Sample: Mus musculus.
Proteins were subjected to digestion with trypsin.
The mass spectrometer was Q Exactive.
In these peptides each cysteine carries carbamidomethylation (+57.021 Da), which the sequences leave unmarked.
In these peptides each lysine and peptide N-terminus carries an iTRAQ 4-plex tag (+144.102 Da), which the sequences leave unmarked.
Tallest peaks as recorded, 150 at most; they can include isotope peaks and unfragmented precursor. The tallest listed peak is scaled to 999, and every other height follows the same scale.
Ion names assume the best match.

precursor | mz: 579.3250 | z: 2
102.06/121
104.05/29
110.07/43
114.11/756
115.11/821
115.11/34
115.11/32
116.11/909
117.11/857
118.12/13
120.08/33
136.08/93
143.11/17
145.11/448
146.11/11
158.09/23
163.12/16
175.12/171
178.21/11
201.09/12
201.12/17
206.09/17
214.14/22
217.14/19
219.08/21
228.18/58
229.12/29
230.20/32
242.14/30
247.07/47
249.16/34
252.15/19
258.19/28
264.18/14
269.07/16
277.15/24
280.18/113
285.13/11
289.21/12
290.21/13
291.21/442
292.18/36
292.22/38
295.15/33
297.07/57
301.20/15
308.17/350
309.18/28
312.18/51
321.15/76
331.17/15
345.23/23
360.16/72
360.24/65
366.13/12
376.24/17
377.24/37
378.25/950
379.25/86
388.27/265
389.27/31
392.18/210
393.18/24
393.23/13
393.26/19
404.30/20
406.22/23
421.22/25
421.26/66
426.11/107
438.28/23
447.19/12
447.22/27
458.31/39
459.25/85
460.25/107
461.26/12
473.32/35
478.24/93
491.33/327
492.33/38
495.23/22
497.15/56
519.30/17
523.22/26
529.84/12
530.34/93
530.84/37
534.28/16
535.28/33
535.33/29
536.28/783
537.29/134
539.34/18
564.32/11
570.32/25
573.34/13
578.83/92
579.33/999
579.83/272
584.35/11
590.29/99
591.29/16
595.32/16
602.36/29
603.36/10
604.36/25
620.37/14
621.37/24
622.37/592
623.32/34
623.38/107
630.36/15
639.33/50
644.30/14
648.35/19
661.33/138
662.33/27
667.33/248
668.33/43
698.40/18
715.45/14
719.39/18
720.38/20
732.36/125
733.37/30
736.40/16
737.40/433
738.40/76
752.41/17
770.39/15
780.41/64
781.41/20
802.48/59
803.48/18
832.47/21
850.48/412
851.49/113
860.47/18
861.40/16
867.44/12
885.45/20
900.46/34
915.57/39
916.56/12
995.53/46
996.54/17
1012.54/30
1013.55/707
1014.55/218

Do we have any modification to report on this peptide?
The answer is no.

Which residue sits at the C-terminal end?
The residue is lysine (K).

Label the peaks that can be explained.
[(104.05, "M immonium"), (114.11, "reporter"), (115.11, "reporter"), (115.11, "reporter"), (115.11, "reporter"), (116.11, "reporter"), (117.11, "reporter"), (118.12, "reporter isotope"), (136.08, "Y immonium"), (145.11, "cleaved tag"), (146.11, "cleaved tag isotope"), (201.12, "int IS"), (219.08, "int DM-CO"), (229.12, "int LD"), (247.07, "int DM"), (280.18, "a1"), (291.21, "y1"), (292.22, "y1 isotope"), (308.17, "b1"), (309.18, "b1 isotope"), (360.16, "int LDM"), (360.24, "y2-H2O"), (378.25, "y2"), (379.25, "y2 isotope"), (393.26, "a2"), (421.26, "b2"), (447.19, "int DMIS"), (473.32, "y3-H2O"), (491.33, "y3"), (492.33, "y3 isotope"), (536.28, "b3"), (537.29, "b3 isotope"), (570.32, "p-H2O^2"), (579.33, "p^2"), (579.83, "p^2 isotope"), (604.36, "y4-H2O"), (622.37, "y4"), (623.38, "y4 isotope"), (639.33, "a4"), (667.33, "b4"), (668.33, "b4 isotope"), (719.39, "y5-H2O"), (720.38, "y5-NH3"), (737.40, "y5"), (738.40, "y5 isotope"), (752.41, "a5"), (780.41, "b5"), (781.41, "b5 isotope"), (832.47, "y6-H2O"), (850.48, "y6"), (851.49, "y6 isotope"), (867.44, "b6")]

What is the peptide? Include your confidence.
{"YLDMISK": "confident"}

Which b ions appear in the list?
b1, b2, b3, b4, b5 and b6.